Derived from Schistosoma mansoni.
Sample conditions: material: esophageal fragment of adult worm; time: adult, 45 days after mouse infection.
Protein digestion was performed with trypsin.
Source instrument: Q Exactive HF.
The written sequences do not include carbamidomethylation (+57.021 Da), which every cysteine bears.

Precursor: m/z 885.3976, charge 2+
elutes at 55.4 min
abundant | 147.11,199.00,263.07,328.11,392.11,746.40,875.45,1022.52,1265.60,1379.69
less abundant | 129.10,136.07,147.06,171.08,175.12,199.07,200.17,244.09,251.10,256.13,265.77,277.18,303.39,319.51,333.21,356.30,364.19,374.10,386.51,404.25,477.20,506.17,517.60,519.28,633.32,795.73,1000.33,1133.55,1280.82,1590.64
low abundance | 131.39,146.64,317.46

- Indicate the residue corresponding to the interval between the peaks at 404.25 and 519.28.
  The gap is 115.03, which matches aspartate (D), residue mass 115.03.

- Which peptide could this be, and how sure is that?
  1) M[Oxidation]DEIDQFELNDASVK	secure

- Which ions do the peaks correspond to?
  y1-H2O at 129.10; y1 at 147.11; b2-CH4SO at 199.07; internal DQ at 244.09; b2 at 263.07; b3-CH4SO at 328.11; y3 at 333.21; b3-H2O at 374.10; b3 at 392.11; y4 at 404.25; y5 at 519.28; y6 at 633.32; y7 at 746.40; y8 at 875.45; y9 at 1022.52; y10-NH3 at 1133.55; y11 at 1265.60

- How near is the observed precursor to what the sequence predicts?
  Calculated m/z: 885.3985; error: -1.1 ppm.

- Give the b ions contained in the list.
  b2 and b3.